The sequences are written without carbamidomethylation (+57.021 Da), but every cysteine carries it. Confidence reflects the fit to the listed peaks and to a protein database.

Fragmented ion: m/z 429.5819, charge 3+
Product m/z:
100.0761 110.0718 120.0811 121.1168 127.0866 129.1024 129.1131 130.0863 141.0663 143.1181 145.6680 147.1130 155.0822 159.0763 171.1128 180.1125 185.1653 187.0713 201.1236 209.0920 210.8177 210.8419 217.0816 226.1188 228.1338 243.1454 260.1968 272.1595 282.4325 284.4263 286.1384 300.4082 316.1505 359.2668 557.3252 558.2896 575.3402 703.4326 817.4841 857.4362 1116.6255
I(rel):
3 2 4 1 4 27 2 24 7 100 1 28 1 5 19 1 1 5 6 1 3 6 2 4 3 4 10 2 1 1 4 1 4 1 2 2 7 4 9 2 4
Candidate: AVADINKSEVIK 99%
Formula: C56H99N15O19; Calculated monoisotopic mass: 1285.7242 Da; Mass error: -0.2 ppm; Bonds covered: 7 of 11; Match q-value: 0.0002; From protein: Small ribosomal subunit protein uS15 (rpsO, Q0KCT5)
Assignments: y1-H2O 129.1024 | y1-NH3 130.0863 | a2 143.1181 | y1 147.1130 | internal-AD-CO 159.0763 | b2 171.1128 | internal-AD 187.0713 | internal-SE 217.0816 | internal-IN 228.1338 | internal-NK 243.1454 | y2 260.1968 | internal-VAD 286.1384 | internal-SEV 316.1505 | y3 359.2668 | y5-H2O 557.3252 | y5 575.3402 | y6 703.4326 | y7 817.4841 | y10 1116.6255

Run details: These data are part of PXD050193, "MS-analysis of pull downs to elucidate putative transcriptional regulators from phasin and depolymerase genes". Organism of origin: Cupriavidus necator H16. Sample details: strain: Re2058/pCB113 (derived from H16); material: promoter pull-down eluate from crude protein extract; medium: mineral salts medium with canola oil and urea; treatment: promoter DNA pull-down. Proteins were proteolysed with trypsin. Spectra were acquired on Q Exactive HF. These are deconvoluted peaks, so an ion of higher charge, the precursor included, can appear at its 1+ m/z.